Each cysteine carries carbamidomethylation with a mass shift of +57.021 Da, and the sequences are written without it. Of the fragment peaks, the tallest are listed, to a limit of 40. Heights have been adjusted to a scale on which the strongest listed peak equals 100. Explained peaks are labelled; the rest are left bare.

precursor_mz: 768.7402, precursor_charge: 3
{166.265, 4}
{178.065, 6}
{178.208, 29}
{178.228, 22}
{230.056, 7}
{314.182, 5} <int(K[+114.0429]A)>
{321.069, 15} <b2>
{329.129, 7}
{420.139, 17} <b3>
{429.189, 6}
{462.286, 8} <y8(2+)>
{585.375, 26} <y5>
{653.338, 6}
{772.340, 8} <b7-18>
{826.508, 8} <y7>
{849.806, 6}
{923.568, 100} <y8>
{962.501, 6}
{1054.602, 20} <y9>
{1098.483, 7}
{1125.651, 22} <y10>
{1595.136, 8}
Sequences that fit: {"CCVVGTLFK[+114.0429]AMPLQPSILR": 0.90}
Modified residues: a diglycine remnant of ubiquitin on K9
Theoretical neutral mass: 2303.1952 Da
Precursor mass error: +1.5 ppm
Bonds covered: 7 of 18
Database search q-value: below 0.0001
Protein's organism: Homo sapiens
Measured neutral mass: 2303.199 Da
Residues whose order the peaks leave open: V4-K9, L13-Q14, P15-R19

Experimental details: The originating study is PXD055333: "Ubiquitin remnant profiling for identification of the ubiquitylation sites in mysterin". Origin (species): Homo sapiens. Proteolysis was carried out with trypsin. The peptide ions were fragmented by HCD; the mass spectrometer was Orbitrap Fusion Lumos.